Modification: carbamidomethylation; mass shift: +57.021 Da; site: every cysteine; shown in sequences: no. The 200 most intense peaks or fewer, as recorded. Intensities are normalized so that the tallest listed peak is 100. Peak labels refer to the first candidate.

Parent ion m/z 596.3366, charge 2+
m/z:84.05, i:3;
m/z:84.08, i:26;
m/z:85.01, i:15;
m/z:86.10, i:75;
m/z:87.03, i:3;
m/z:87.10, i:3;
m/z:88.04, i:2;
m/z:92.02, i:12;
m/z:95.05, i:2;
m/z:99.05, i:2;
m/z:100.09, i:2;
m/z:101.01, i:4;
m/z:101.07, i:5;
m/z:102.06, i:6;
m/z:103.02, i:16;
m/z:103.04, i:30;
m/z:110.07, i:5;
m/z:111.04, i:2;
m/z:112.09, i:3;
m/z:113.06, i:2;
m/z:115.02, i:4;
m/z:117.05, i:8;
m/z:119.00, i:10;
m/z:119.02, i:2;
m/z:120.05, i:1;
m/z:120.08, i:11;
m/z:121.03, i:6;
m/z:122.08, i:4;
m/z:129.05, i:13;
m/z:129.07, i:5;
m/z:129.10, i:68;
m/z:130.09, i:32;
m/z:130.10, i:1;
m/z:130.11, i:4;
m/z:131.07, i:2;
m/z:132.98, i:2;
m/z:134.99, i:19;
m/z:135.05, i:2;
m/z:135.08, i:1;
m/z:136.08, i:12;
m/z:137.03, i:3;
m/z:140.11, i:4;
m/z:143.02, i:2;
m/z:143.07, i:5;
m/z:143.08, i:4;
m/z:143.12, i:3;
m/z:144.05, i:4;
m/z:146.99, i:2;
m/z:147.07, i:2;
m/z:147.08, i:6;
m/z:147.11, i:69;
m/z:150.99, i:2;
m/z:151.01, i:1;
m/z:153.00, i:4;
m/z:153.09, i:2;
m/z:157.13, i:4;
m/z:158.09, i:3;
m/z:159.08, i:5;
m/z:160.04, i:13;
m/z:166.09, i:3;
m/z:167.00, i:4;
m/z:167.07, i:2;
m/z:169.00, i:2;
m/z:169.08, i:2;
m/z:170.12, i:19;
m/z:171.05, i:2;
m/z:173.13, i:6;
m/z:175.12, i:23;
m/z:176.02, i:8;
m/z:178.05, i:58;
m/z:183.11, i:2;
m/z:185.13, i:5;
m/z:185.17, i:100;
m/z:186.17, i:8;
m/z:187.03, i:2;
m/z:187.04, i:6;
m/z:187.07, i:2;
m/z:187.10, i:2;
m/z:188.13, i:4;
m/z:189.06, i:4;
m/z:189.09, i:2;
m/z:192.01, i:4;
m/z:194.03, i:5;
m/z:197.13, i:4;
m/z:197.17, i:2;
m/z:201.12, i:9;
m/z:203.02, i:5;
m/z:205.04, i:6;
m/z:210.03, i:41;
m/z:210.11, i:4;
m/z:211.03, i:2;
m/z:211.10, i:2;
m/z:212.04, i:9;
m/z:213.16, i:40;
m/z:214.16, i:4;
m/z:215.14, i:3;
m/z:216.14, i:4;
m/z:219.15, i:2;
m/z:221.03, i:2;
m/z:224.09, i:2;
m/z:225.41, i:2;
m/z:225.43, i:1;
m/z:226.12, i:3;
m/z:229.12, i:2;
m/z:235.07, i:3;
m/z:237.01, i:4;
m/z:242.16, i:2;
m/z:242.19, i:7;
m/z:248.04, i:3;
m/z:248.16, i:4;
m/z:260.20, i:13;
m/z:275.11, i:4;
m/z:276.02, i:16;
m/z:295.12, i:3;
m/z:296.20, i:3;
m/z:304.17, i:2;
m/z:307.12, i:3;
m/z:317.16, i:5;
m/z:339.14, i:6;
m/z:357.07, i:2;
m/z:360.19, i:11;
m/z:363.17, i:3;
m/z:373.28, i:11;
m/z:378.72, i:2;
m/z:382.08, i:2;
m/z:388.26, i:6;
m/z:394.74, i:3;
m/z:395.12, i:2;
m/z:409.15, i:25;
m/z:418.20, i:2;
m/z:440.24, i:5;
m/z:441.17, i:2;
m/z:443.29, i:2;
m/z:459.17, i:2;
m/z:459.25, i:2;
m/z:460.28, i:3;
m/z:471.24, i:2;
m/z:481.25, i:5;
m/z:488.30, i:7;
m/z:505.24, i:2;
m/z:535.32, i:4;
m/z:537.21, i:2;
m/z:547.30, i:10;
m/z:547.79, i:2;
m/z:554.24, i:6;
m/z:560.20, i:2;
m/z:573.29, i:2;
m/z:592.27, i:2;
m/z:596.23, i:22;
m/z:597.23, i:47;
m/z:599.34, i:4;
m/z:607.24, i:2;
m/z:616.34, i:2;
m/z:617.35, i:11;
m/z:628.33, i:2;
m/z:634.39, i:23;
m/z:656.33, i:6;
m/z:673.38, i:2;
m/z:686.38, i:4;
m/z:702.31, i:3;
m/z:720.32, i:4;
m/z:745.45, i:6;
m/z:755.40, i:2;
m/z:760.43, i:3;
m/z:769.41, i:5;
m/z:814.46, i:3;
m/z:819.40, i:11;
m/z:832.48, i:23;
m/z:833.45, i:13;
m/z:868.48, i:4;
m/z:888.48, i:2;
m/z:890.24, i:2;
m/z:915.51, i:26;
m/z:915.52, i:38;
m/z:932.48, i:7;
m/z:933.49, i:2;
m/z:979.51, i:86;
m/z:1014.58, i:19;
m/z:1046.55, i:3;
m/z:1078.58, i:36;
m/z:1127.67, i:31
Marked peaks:
  147.11 y1 +K
  260.20 y2 +L
  373.28 y3 +L
  488.30 y4 +D
  617.35 y5 +E
  745.45 y6 +K
  832.48 y7 +S
  979.51 y8 +M[Oxidation]
  1078.58 y9 +V
  213.16 b2 +LV
  360.19 b3 +M[Oxidation]
  819.40 b7
  932.48 b8 +L
  129.10 y1-H2O
  130.09 y1-NH3
  242.19 y2-H2O
  599.34 y5-H2O
  814.46 y7-H2O
  915.52 y8-CH4SO
  481.25 y8-H2O 2+
  1014.58 y9-CH4SO
  296.20 b3-CH4SO
  868.48 b8-CH4SO
  185.17 a2
  363.17 int. M[Oxidation]SK
  471.24 int. EDLL
  84.05 immonium E-H2O
  84.08 immonium K-NH3
  86.10 immonium L/I
  88.04 immonium D
  102.06 immonium E
  87.10 immonium L/I 13C
  130.11 y1-H2O 13C
  186.17 a2 13C
  214.16 b2 13C
Best hit: LVM[Oxidation]SKEDLLK 0.99
Mods: oxidation on M3
Chemical formula: C52H94N12O17S
Precursor error: +0.5 ppm
Matched intensity: 46%
Backbone bonds with an ion: 9 of 9
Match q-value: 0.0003
Observed mass: 1190.659 Da
Order taken from the database: none

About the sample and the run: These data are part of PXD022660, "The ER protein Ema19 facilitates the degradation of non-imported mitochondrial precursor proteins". Species in the dataset: Chlamydomonas reinhardtii and Saccharomyces cerevisiae. Conditions of this sample: material: cell lysate; medium: full medium with 2% glucose; extract: GFP-Trap co-immunoprecipitation, on-bead tryptic digest. Digestion was done with trypsin. Spectra were acquired on Q Exactive HF. Fragment m/z values are singly charged equivalents where a charge could be assigned, and as recorded otherwise.